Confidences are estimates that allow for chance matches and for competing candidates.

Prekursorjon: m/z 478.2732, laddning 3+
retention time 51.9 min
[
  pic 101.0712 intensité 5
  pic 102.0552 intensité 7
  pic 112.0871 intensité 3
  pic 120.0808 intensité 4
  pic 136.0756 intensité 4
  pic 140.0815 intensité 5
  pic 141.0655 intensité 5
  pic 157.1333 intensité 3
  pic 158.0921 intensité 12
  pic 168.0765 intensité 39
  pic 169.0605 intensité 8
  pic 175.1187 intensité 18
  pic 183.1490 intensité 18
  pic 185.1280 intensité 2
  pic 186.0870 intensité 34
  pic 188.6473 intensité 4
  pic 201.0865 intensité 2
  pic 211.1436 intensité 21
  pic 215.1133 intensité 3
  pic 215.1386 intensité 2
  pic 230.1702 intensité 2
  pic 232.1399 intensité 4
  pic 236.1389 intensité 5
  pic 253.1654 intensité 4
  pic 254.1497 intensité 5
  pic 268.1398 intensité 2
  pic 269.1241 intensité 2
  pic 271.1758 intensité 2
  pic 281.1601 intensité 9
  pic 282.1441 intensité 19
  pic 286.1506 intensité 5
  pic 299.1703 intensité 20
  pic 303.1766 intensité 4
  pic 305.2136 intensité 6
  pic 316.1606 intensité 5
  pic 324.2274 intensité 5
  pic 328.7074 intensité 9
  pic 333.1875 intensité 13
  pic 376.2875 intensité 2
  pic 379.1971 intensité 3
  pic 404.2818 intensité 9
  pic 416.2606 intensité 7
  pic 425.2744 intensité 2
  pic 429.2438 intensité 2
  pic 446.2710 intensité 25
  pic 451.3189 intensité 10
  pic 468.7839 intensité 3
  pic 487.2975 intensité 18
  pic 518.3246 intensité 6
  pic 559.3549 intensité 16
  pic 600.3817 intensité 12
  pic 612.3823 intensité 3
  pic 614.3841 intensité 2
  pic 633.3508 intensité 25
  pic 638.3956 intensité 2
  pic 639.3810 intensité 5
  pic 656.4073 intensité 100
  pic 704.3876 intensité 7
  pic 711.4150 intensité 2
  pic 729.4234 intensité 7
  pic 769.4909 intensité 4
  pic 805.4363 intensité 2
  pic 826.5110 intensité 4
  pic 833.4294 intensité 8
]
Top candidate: [TMTpro]-VNDAEIALQR, high
Monoisotopic mass: 1431.8006 Da | Precursor mass error: -2.0 ppm | Intensity explained: 27% | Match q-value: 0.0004 | Neutral mass: 1431.798 Da
Ion assignments:
[
  pic 101.0712 intensité 5 Q immonium
  pic 102.0552 intensité 7 E immonium
  pic 112.0871 intensité 3 R-NH3 immonium
  pic 120.0808 intensité 4 unassigned
  pic 136.0756 intensité 4 unassigned
  pic 140.0815 intensité 5 unassigned
  pic 141.0655 intensité 5 unassigned
  pic 157.1333 intensité 3 unassigned
  pic 158.0921 intensité 12 y1-NH3
  pic 168.0765 intensité 39 unassigned
  pic 169.0605 intensité 8 unassigned
  pic 175.1187 intensité 18 y1
  pic 183.1490 intensité 18 unassigned
  pic 185.1280 intensité 2 unassigned
  pic 186.0870 intensité 34 unassigned
  pic 188.6473 intensité 4 unassigned
  pic 201.0865 intensité 2 unassigned
  pic 211.1436 intensité 21 unassigned
  pic 215.1133 intensité 3 unassigned
  pic 215.1386 intensité 2 unassigned
  pic 230.1702 intensité 2 unassigned
  pic 232.1399 intensité 4 unassigned
  pic 236.1389 intensité 5 unassigned
  pic 253.1654 intensité 4 unassigned
  pic 254.1497 intensité 5 unassigned
  pic 268.1398 intensité 2 unassigned
  pic 269.1241 intensité 2 unassigned
  pic 271.1758 intensité 2 unassigned
  pic 281.1601 intensité 9 unassigned
  pic 282.1441 intensité 19 unassigned
  pic 286.1506 intensité 5 y2-NH3
  pic 299.1703 intensité 20 unassigned
  pic 303.1766 intensité 4 y2
  pic 305.2136 intensité 6 intact tag
  pic 316.1606 intensité 5 unassigned
  pic 324.2274 intensité 5 unassigned
  pic 328.7074 intensité 9 unassigned
  pic 333.1875 intensité 13 unassigned
  pic 376.2875 intensité 2 a1
  pic 379.1971 intensité 3 unassigned
  pic 404.2818 intensité 9 b1
  pic 416.2606 intensité 7 y3
  pic 425.2744 intensité 2 unassigned
  pic 429.2438 intensité 2 unassigned
  pic 446.2710 intensité 25 unassigned
  pic 451.3189 intensité 10 unassigned
  pic 468.7839 intensité 3 unassigned
  pic 487.2975 intensité 18 y4
  pic 518.3246 intensité 6 b2
  pic 559.3549 intensité 16 unassigned
  pic 600.3817 intensité 12 y5
  pic 612.3823 intensité 3 unassigned
  pic 614.3841 intensité 2 unassigned
  pic 633.3508 intensité 25 b3
  pic 638.3956 intensité 2 unassigned
  pic 639.3810 intensité 5 unassigned
  pic 656.4073 intensité 100 unassigned
  pic 704.3876 intensité 7 b4
  pic 711.4150 intensité 2 y6-H2O
  pic 729.4234 intensité 7 y6
  pic 769.4909 intensité 4 unassigned
  pic 805.4363 intensité 2 a5
  pic 826.5110 intensité 4 unassigned
  pic 833.4294 intensité 8 b5
]

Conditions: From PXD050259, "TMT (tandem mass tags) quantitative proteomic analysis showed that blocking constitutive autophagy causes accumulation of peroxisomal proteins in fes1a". The biological material was derived from Arabidopsis thaliana. Conditions of this sample: material: seedlings; medium: MS solid medium. Proteins were cut into peptides with trypsin. Instrument: Q Exactive HF (fragmentation by HCD).